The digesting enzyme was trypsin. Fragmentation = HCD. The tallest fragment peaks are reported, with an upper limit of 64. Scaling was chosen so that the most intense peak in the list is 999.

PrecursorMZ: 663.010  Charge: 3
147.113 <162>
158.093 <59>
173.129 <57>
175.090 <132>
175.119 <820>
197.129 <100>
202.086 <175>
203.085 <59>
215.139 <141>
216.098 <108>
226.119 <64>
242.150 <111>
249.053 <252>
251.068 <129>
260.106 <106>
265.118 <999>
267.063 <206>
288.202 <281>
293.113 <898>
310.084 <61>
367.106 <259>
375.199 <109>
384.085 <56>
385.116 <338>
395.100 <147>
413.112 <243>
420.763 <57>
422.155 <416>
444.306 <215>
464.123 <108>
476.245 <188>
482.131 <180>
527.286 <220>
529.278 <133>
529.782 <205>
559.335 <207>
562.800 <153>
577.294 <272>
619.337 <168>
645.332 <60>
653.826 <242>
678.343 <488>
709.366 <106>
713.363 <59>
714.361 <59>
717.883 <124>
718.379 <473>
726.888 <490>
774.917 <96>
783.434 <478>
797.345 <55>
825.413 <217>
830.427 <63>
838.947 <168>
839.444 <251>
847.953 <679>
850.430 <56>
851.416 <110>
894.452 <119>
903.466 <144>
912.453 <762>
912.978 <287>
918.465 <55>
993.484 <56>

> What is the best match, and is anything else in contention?
1. YEELQSLAGKHGDDLRR (prob. 99%)

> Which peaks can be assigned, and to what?
175.119 (y1), 444.306 (y3), 559.335 (y4), 527.286 (y9++), 562.800 (y10++), 619.337 (y11++), 726.888 (y13++), 783.434 (y14++), 847.953 (y15++), 293.113 (b2), 422.155 (b3), 158.093 (y1-NH3), 713.363 (y6-H2O), 714.361 (y6-NH3), 850.430 (y7-H2O), 851.416 (y7-NH3), 717.883 (y13-H2O++), 718.379 (y13-NH3++), 774.917 (y14-NH3++), 838.947 (y15-H2O++), 839.444 (y15-NH3++), 903.466 (y16-H2O++), 265.118 (a2), 216.098 (QS internal), 242.150 (LQ internal)